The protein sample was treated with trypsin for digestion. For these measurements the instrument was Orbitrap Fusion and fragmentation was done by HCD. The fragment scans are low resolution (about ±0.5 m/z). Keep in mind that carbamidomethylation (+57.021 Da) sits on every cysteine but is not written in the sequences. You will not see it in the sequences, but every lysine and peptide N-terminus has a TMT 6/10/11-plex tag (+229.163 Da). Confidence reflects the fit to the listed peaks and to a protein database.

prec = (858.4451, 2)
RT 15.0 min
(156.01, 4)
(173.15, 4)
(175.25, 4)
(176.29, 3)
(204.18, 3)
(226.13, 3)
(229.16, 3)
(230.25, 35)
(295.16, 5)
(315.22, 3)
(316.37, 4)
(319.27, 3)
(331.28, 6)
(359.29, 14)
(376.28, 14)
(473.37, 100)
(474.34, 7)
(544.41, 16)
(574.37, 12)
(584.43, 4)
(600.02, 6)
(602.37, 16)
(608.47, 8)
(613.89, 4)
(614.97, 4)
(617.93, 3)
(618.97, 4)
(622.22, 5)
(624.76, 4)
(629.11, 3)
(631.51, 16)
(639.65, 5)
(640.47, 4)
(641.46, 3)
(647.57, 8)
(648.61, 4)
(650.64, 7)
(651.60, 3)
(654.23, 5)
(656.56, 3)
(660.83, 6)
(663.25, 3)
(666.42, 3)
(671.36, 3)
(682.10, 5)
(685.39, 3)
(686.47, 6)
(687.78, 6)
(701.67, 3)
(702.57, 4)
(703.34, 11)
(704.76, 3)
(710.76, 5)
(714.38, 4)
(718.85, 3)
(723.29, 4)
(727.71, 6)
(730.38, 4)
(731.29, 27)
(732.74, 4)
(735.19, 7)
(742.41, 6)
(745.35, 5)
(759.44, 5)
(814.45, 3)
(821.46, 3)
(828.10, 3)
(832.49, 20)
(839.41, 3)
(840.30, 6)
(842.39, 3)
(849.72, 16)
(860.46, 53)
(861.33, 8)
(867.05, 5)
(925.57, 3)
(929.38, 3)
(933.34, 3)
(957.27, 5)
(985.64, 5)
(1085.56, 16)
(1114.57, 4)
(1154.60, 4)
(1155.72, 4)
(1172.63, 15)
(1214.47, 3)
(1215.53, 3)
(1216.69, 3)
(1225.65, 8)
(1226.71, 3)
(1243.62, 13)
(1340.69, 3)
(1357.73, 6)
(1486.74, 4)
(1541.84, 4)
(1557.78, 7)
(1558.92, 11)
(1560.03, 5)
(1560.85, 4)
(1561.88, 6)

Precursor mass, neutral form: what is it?
(m/z − 1.00728) × 2 = 1714.876 Da.

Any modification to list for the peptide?
Modifications to report: none.

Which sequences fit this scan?
1) ENEEEPQSAPK (99%)

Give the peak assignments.
331.28 a_1
359.29 b_1
376.28 y_1
473.37 y_2
474.34 y_2 iso1
544.41 y_3
574.37 a_3
584.43 b_3-H2O
602.37 b_3
631.51 y_4
703.34 a_4
714.38 b_4-NH3
731.29 b_4
759.44 y_5
832.49 a_5
842.39 b_5-H2O
849.72 precursor-H2O++
860.46 b_5
861.33 b_5 iso1
985.64 y_7
1085.56 b_7
1114.57 y_8
1154.60 b_8-H2O
1172.63 b_8
1225.65 b_9-H2O or y_9-H2O
1243.62 b_9 or y_9
1357.73 y_10